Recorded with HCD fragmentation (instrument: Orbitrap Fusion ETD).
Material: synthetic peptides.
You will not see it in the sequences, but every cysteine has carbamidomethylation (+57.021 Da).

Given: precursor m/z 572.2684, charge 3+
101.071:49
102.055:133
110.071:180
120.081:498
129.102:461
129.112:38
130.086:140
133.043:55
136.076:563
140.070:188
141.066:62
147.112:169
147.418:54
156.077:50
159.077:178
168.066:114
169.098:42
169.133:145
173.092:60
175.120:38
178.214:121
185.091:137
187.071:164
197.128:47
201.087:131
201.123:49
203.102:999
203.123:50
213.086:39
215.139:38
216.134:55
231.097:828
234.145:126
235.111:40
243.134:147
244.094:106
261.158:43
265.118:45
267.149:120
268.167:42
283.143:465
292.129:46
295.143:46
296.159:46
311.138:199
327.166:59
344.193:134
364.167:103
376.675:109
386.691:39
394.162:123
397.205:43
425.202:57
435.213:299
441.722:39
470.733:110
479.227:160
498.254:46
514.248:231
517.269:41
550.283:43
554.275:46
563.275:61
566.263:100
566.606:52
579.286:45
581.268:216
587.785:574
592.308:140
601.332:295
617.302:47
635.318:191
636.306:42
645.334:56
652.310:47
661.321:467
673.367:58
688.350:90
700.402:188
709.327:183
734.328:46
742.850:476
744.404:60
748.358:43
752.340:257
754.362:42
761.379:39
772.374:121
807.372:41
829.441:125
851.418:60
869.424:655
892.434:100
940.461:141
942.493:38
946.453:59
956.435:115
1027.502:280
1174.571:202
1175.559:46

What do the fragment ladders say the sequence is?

Precursor m/z 572.2684, charge 3+, neutral mass 1713.783 Da.

y ions in order from the C-terminus, measured from water plus a proton (19.018):
y1 147.112: +128.094 = K
y2 234.145: +87.033 = S
y3 397.205: +163.060 = Y
y4 498.254: +101.049 = T
y5 635.318: +137.064 = H
y6 772.374: +137.056 = H
y7 869.424: +97.050 = P
y8 940.461: +71.037 = A
y9 1027.502: +87.041 = S
y10 1174.571: +147.069 = F
Last y -> MH+ (whole peptide): 540.22 = an unassigned stretch

The steps fix <540.22>FSAPHHTYSK, where a mass stands for residues that they leave open.

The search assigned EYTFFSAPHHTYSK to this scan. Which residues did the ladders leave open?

540.22: EYTF, 540.222 by calculation
Whole peptide: calculated 1713.779 Da, measured 1713.783.

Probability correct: 90%
Also possible: ETYFFSAPHHTYSK (prob. 10%)
Assigned peaks for the first candidate: 102.06 -> a1, 110.07 -> Imm-H, 120.08 -> Imm-F, 129.10 -> y1-H2O, 130.09 -> y1-NH3, 136.08 -> Imm-Y, 147.11 -> y1, 216.13 -> y2-H2O, 234.15 -> y2, 265.12 -> a2, 386.69 -> y6(2+), 394.16 -> b3, 397.21 -> y3, 435.21 -> y7(2+), 470.73 -> y8(2+), 498.25 -> y4, 514.25 -> y9(2+), 566.26 -> parent-H2O(3+), 566.61 -> parent-H2O(3+)+i, 587.79 -> y10(2+), 617.30 -> y5-H2O, 635.32 -> y5, 652.31 -> y11-H2O(2+), 661.32 -> y11(2+), 754.36 -> y6-H2O, 772.37 -> y6, 851.42 -> y7-H2O, 869.42 -> y7, 940.46 -> y8, 1027.50 -> y9, 1174.57 -> y10, 1175.56 -> y10+i